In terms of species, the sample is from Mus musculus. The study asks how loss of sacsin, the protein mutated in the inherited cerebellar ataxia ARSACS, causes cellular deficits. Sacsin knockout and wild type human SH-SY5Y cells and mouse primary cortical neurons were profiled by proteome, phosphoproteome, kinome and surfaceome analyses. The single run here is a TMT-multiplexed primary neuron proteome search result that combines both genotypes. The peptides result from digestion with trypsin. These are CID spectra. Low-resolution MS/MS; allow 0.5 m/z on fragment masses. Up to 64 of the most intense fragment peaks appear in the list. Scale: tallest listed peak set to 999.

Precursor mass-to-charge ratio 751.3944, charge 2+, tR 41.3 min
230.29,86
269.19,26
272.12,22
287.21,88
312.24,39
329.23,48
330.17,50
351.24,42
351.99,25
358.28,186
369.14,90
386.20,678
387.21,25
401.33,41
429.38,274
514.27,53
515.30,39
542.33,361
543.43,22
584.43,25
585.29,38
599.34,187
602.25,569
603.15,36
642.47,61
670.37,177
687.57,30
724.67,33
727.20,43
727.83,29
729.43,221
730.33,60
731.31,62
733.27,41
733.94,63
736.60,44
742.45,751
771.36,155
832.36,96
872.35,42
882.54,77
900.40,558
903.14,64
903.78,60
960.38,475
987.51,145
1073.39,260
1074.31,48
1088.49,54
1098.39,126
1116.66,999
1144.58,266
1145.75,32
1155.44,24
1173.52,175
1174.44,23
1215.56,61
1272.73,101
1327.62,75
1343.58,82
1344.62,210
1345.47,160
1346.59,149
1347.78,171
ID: (tmt)-GAALGATESEGPGR [0.99]
PTMs: a TMT 6/10/11-plex tag on the N-terminus | Chemical formula: C59[13C]4H105N18[15N]O23 | Calculated mass: 1500.7735 Da | Mass error: +0.5 ppm | Backbone bonds with an ion: 12 of 13 | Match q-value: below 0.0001 | From protein: Potassium/sodium hyperpolarization-activated cyclic nucleotide-gated channel 4 (Hcn4, O70507) | Residues: 69-82 | Measured neutral mass: 1500.774 Da | Order not fixed by the main ion series: P12-G13
Ion assignments: [(287.21, "b1+"), (312.24, "y3-NH3+"), (329.23, "y3+"), (330.17, "a2+"), (358.28, "b2+"), (369.14, "y4-NH3+"), (386.20, "y4+"), (387.21, "y4+ isotope"), (401.33, "a3+"), (429.38, "b3+"), (514.27, "a4+"), (542.33, "b4+"), (543.43, "b4+ isotope"), (585.29, "y6-NH3+"), (599.34, "b5+"), (602.25, "y6+"), (603.15, "y6+ isotope"), (642.47, "a6+"), (670.37, "b6+"), (731.31, "y7+"), (742.45, "precursor-H2O++"), (771.36, "b7+"), (832.36, "y8+"), (882.54, "b8-H2O+"), (900.40, "b8+"), (960.38, "y10+"), (987.51, "b9+"), (1073.39, "y11+"), (1074.31, "y11+ isotope"), (1116.66, "b10+"), (1144.58, "y12+"), (1145.75, "y12+ isotope"), (1173.52, "b11+"), (1174.44, "b11+ isotope"), (1215.56, "y13+"), (1327.62, "b13+")]